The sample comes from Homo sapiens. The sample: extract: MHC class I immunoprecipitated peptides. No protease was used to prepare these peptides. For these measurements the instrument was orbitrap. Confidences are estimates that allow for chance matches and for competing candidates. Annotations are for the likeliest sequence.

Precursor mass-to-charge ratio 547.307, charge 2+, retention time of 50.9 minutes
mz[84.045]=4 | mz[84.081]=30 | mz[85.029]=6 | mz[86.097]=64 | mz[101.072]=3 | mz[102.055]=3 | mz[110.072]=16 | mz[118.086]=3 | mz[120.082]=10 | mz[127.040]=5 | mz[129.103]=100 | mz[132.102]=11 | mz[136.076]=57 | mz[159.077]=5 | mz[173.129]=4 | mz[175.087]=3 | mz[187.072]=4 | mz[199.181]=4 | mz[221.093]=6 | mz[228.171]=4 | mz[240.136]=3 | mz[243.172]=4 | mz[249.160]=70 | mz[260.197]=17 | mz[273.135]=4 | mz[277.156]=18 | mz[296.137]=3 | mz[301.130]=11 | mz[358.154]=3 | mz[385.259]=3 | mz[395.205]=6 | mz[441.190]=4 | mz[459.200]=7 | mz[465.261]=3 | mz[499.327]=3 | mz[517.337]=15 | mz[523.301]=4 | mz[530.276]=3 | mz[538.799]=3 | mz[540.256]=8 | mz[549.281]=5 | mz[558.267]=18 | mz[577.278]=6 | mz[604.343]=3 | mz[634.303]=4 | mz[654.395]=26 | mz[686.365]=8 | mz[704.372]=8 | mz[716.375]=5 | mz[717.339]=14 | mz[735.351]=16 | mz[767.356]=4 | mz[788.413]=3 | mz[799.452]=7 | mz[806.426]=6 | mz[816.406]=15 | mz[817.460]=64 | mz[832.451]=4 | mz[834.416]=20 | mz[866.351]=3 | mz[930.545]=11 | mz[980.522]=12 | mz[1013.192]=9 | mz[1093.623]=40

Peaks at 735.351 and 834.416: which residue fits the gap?
The step is 99.065; valine (V) has residue mass 99.068 and matches it.

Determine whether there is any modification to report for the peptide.
No.

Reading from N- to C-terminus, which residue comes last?
L/I, leucine or isoleucine.

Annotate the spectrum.
84.081: imm(K-NH3), 86.097: imm(L/I), 110.072: imm(H), 132.102: y1, 136.076: imm(Y), 159.077: int(GT), 228.171: int(VK), 243.172: y2-NH3, 249.160: a2, 260.197: y2, 273.135: int(YH-CO), 277.156: b2, 296.137: int(HGT), 301.130: int(YH), 358.154: int(YHG), 395.205: int(HGTV), 459.200: int(YHGT), 499.327: y5-H2O, 517.337: y5, 538.799: p-NH3(2+), 549.281: a4, 577.278: b4, 634.303: b5, 654.395: y6, 717.339: b6-H2O, 735.351: b6, 799.452: y7-H2O, 806.426: a7, 816.406: b7-H2O, 817.460: y7, 834.416: b7, 930.545: y8

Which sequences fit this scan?
YIYHGTVKL (prob. 99%)

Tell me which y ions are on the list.
y1, y2, y5, y6, y7 and y8.